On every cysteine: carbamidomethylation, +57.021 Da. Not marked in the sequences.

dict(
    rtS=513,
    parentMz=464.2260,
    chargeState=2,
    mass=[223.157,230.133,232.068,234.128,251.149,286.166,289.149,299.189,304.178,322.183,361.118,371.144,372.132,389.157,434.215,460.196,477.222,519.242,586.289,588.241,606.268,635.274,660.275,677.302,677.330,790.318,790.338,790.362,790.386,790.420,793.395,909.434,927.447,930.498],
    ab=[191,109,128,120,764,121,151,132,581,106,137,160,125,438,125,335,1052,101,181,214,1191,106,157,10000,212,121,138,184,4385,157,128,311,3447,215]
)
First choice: HLAEACAR
Confidence in the match: firm, 99%
Next best: none
Modifications: only the fixed ones | Monoisotopic mass: 926.4392 Da | Error: -1.9 ppm | Explained intensity: 88% | Bond coverage: 4 of 7 | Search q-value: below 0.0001 | Species: Caulobacter vibrioides | Neutral mass: 926.437 Da
Fragment matches:
  223.157 a2
  251.149 b2
  304.178 b3-H2O
  322.183 b3
  361.118 int. EAC
  389.157 y3-NH3
  460.196 y4-NH3
  477.222 y4
  606.268 y5
  660.275 y6-NH3
  677.302 y6
  790.386 y7
  927.447 prec

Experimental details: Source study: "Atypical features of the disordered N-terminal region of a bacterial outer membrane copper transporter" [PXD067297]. This sample is of Caulobacter vibrioides NA1000 origin. Sample details: strain: NA1000; medium: PYE. Enzyme used for proteolysis: trypsin. The measurements were made on timsTOF Pro.